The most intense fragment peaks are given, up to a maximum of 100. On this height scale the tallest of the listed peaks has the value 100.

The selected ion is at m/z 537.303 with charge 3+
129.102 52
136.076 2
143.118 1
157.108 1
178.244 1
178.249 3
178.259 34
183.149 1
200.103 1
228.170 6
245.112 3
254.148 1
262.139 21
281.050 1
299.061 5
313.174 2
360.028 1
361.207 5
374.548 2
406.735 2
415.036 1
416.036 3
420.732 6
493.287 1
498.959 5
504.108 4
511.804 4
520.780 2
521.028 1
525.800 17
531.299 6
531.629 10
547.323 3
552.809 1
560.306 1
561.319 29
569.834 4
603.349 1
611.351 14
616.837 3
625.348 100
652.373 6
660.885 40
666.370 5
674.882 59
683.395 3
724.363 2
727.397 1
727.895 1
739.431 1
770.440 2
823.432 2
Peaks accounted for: y2+ +KD (262.139), y3+ +V (361.207), y5+ +AQ (560.306), y7+ +PI (770.440), y13++ (727.397), b4++ (254.148), b7++ +AYV (420.732), b9++ +PI (525.800), b10++ +A (561.319), b11++ +Q (625.348), b12++ +V (674.882), y2-NH3+ (245.112), b6-NH3+ (724.363), b7-NH3+ (823.432), b10-NH3++ (552.809), b11-NH3++ (616.837), b12-NH3++ (666.370), precursor-H2O+++ (531.299), precursor-NH3+++ (531.629), internal AQ (200.103), internal VK (228.170), Y immonium (136.076), y13++ iso1 (727.895)
Ranked matches:
- RHGRAYVPIAQVKD [very high, 99%]
Modified residues: none | Matched intensity: 59% | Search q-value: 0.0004 | Source protein: Transmembrane glycoprotein NMB (GPNMB, Q14956) | Organism: Homo sapiens | Neutral mass: 1608.887 Da | Order not fixed by the main ion series: H2-R4, A5-V7, P8-I9, K13-D14

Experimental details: Sample species: Homo sapiens. Sample conditions: material: brain tumor tissue; clinical group: medulloblastoma; extract: HLA class II immunoprecipitation (Tü39 and L243). Proteolytic digestion was not part of the sample preparation. Which instrument and fragmentation? Orbitrap Fusion Lumos and HCD.